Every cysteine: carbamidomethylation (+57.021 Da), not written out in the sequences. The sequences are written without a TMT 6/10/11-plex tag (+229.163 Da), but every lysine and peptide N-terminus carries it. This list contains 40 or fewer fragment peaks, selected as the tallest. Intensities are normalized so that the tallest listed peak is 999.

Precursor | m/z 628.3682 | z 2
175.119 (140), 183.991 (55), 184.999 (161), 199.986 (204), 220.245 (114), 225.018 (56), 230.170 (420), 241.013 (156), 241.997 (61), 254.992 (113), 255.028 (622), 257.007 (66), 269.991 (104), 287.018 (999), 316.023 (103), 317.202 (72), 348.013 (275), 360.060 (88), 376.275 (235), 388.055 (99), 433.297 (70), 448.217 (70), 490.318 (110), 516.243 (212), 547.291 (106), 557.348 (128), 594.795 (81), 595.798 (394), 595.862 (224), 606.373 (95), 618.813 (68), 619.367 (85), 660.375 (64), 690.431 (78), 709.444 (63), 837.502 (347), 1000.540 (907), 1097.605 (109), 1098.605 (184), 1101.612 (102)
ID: STELYGK 0.90
PTMs: only the fixed ones | Observed mass: 1254.722 Da
Fragment annotation: 230.17 -> tag ion; 317.20 -> b1+; 376.28 -> y1+; 433.30 -> y2+; 547.29 -> b3+; 619.37 -> precursor-H2O++; 660.38 -> b4+; 709.44 -> y4+

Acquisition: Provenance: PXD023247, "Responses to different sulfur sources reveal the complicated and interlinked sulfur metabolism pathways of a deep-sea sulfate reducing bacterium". Source organism: Oceanidesulfovibrio marinus. Experimental condition: run type: fraction series; strain: CS1; material: cells. Proteins were subjected to digestion with trypsin. The spectra come from Q Exactive Plus, and fragmentation was by HCD.